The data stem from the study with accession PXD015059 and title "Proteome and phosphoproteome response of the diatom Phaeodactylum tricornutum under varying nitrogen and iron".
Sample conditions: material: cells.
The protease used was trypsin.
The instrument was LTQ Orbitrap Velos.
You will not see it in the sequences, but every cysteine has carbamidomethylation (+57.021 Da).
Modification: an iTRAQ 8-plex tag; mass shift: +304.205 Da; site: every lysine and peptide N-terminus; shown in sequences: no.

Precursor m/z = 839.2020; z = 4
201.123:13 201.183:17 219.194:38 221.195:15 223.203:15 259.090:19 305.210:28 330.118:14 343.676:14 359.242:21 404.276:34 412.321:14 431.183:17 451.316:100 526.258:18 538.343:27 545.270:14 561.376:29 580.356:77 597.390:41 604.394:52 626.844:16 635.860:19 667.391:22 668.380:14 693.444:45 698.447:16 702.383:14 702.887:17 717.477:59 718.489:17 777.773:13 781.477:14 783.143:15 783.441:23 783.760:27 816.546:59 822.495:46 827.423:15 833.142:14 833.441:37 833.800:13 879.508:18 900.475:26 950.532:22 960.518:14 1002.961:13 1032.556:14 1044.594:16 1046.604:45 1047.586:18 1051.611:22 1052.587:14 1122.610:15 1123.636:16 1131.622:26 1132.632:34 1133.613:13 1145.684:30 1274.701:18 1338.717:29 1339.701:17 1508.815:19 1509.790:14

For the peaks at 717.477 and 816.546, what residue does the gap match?
Difference 99.069, in line with valine (V) (residue mass 99.068).

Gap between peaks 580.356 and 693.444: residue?
Gap of 113.088 observed, consistent with residue mass 113.084 for leucine or isoleucine (L/I).

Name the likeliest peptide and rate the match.
VTVLVN[+0.9840]DVEELTDIGLSEATQELEK (95%)

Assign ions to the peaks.
mz,ion
201.123,internal-TV
259.090,internal-EE
305.210,cleaved tag
404.276,b1
451.316,y1
580.356,y2
604.394,b3
693.444,y3
717.477,b4
816.546,b5
822.495,y4
950.532,y5
1046.604,b7
1051.611,y6
1122.610,y7
1145.684,b8
1274.701,b9
1338.717,y9
1508.815,y11

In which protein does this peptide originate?
ATP synthase epsilon chain, chloroplastic (atpE, A0T0D1), residues 74 to 98.

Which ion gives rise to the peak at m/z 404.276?
m/z 404.276 is labelled b1, which refers to the first residue (V), charge 1+.

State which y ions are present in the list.
y1, y2, y3, y4, y5, y6, y7, y9 and y11.

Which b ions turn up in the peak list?
b1, b3, b4, b5, b7, b8 and b9.